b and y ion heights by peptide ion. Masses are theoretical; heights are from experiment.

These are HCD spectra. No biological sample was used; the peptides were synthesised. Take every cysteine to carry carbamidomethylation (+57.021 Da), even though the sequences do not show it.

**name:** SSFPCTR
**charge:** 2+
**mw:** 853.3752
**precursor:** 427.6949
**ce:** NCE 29
# m/z, Rel. Int., ion
175.071, 70, b2+
175.119, 50, y1+
267.129, 350, y4++
276.167, 30, y2+
340.663, 100, y5++
436.197, 100, y3+
533.250, 1000, y4+
680.318, 180, y5+
767.350, 20, y6+
$$$$

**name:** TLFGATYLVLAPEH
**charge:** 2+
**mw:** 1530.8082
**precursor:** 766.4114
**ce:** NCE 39
# m/z, Rel. Int., ion
156.077, 990, y1+
215.139, 380, b2+
285.119, 150, y2+
362.207, 10, b3+
382.172, 1000, y3+
419.229, 10, b4+
453.209, 270, y4+
566.293, 70, y5+
665.362, 40, y6+
778.446, 30, y7+
$$$$

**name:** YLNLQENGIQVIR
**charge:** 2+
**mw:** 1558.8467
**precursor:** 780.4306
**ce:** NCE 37
# m/z, Rel. Int., ion
175.119, 500, y1+
277.155, 830, b2+
288.203, 250, y2+
387.271, 210, y3+
391.198, 750, b3+
504.282, 110, b4+
515.330, 360, y4+
628.414, 100, y5+
685.436, 420, y6+
799.478, 740, y7+
928.521, 1000, y8+
1056.580, 1000, y9+
1169.664, 410, y10+
1283.707, 420, y11+
1396.791, 20, y12+
$$$$

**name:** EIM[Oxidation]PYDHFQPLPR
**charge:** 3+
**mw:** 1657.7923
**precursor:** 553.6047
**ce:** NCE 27
# m/z, Rel. Int., ion
243.134, 30, b2+
272.172, 30, y2+
390.169, 20, b3+
447.751, 30, y7++
482.309, 140, y4+
505.264, 50, y8++
586.796, 60, y9++
610.367, 40, y5+
635.322, 1000, y10++
708.840, 170, y11++
757.436, 30, y6+
894.494, 20, y7+
1009.521, 20, y8+
$$$$

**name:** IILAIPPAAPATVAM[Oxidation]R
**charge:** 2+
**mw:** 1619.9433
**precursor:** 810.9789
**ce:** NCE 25
# m/z, Rel. Int., ion
227.175, 30, b2+
340.259, 70, b3+
411.297, 580, b4+
524.381, 230, b5+
549.292, 720, y11++
605.834, 30, y12++
621.433, 10, b6+
761.397, 20, y7+
1000.524, 40, y10+
1097.577, 1000, y11+
1210.661, 20, y12+
1281.698, 10, y13+
$$$$

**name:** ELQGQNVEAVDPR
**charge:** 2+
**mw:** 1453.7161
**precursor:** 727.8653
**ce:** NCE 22
# m/z, Rel. Int., ion
175.119, 30, y1+
243.134, 50, b2+
272.172, 850, y2+
371.193, 140, b3+
387.199, 1000, y3+
428.214, 30, b4+
486.267, 170, y4+
514.262, 20, y9++
542.773, 10, y10++
556.273, 80, b5+
557.304, 340, y5+
606.802, 560, y11++
663.344, 30, y12++
670.315, 60, b6+
686.347, 530, y6+
769.384, 160, b7+
785.415, 170, y7+
898.427, 70, b8+
899.458, 410, y8+
969.464, 60, b9+
1027.517, 90, y9+
1068.532, 260, b10+
1084.538, 440, y10+
1183.559, 160, b11+
1212.597, 70, y11+
$$$$

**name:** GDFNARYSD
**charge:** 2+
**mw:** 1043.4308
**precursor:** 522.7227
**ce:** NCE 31
# m/z, Rel. Int., ion
134.045, 210, y1+
173.056, 180, b2+
221.077, 180, y2+
320.124, 60, b3+
384.140, 40, y3+
436.698, 120, y7++
456.204, 30, b8++
505.204, 90, b5+
540.241, 330, y4+
611.278, 720, y5+
661.305, 170, b6+
725.321, 1000, y6+
824.369, 70, b7+
872.390, 320, y7+
911.401, 80, b8+
$$$$

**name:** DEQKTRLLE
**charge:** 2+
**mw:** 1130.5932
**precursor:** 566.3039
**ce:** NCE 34
# m/z, Rel. Int., ion
148.060, 530, y1+
245.077, 750, b2+
261.145, 290, y2+
373.135, 180, b3+
374.229, 30, y3+
379.693, 500, b6++
380.240, 80, y6++
436.235, 440, b7++
444.269, 290, y7++
492.777, 310, b8++
501.230, 20, b4+
508.790, 230, y8++
530.330, 270, y4+
602.278, 50, b5+
631.377, 1000, y5+
758.379, 120, b6+
759.472, 770, y6+
871.463, 120, b7+
887.531, 310, y7+
984.547, 40, b8+
$$$$

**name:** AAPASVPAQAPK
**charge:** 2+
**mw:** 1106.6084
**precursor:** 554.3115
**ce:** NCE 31
# m/z, Rel. Int., ion
143.081, 30, b2+
147.113, 10, y1+
240.134, 60, b3+
244.166, 80, y2+
306.179, 20, y6++
311.171, 40, b4+
315.203, 40, y3+
483.274, 1000, y10++
497.272, 10, b6+
514.298, 20, y5+
518.793, 20, y11++
611.351, 680, y6+
710.420, 80, y7+
797.452, 320, y8+
868.489, 150, y9+
965.541, 60, y10+
$$$$

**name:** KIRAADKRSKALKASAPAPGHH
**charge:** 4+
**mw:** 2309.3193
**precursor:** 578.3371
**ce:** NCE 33
# m/z, Rel. Int., ion
156.077, 460, y1+
293.136, 30, y2+
308.154, 280, y6++
447.210, 490, y4+
489.647, 100, b13+++
513.326, 240, b14+++
518.247, 80, y5+
542.337, 100, b15+++
552.653, 260, y16+++
566.016, 370, b16+++
577.859, 90, b10++
615.300, 480, y6+
622.046, 70, b18+++
655.389, 1000, b6+
669.920, 80, b12++
673.404, 70, b20+++
686.337, 60, y7+
719.091, 100, b21+++
733.968, 110, b13++
769.486, 130, b14++
773.369, 100, y8+
813.002, 50, b15++
844.406, 50, y9+
848.521, 200, b16++
932.566, 100, b18++
$$$$

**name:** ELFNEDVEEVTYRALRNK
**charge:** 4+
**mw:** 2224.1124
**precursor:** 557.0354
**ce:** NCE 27
# m/z, Rel. Int., ion
147.113, 50, y1+
243.134, 90, b2+
261.156, 20, y2+
374.224, 20, y9+++
379.243, 10, y6++
390.202, 20, b3+
460.253, 50, y11+++
460.775, 40, y7++
493.276, 40, y12+++
504.245, 20, b4+
511.299, 250, y8++
531.618, 60, y13+++
560.833, 310, y9++
574.632, 30, y14+++
612.646, 120, y15+++
625.354, 680, y10++
633.288, 40, b5+
655.662, 30, b16+++
661.669, 160, y16+++
689.875, 1000, y11++
739.410, 260, y12++
748.315, 150, b6+
796.923, 290, y13++
847.383, 40, b7+
848.397, 20, b14++
861.444, 150, y14++
918.466, 50, y15++
$$$$